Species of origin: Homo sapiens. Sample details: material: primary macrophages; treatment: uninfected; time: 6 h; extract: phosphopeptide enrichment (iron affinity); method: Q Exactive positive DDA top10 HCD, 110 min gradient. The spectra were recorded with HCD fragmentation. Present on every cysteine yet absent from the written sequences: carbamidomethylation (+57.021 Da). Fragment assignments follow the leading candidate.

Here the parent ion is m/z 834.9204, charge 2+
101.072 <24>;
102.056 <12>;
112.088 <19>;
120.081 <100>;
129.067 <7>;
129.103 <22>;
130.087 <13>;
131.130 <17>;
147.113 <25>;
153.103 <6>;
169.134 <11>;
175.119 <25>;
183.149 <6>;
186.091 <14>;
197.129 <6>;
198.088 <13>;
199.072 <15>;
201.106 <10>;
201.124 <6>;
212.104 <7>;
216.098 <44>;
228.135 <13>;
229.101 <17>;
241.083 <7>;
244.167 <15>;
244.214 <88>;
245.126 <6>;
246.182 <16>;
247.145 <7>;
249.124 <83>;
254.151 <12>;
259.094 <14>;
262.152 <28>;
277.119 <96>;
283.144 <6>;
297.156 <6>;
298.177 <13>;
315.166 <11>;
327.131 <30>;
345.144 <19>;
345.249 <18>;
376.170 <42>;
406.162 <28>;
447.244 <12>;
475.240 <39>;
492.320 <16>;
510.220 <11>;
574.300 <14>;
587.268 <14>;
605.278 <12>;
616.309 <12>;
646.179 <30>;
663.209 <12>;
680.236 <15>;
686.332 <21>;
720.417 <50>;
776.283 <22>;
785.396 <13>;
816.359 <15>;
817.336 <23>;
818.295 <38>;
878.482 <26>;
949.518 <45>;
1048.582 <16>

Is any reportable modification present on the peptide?
Modifications to report: none.

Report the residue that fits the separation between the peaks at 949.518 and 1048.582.
The gap amounts to 99.064; the matching residue is valine (V) at residue mass 99.068.

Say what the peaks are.
101.07 (Q immonium); 102.06 (E immonium); 120.08 (F immonium); 129.10 (y1-H2O); 130.09 (y1-NH3); 147.11 (y1); 228.14 (internal VAG); 246.18 (y2); 249.12 (a2); 277.12 (b2); 297.16 (internal SQV-H2O); 315.17 (internal SQV); 327.13 (internal ESQ-H2O); 345.14 (internal ESQ); 345.25 (y3); 376.17 (internal PMF); 406.16 (b3); 475.24 (internal PMFV); 492.32 (y4); 720.42 (y6); 878.48 (y8); 949.52 (y9); 1048.58 (y10)

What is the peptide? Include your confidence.
FEESQVAGTPMFVVK, probability 99%

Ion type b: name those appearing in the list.
b2 and b3.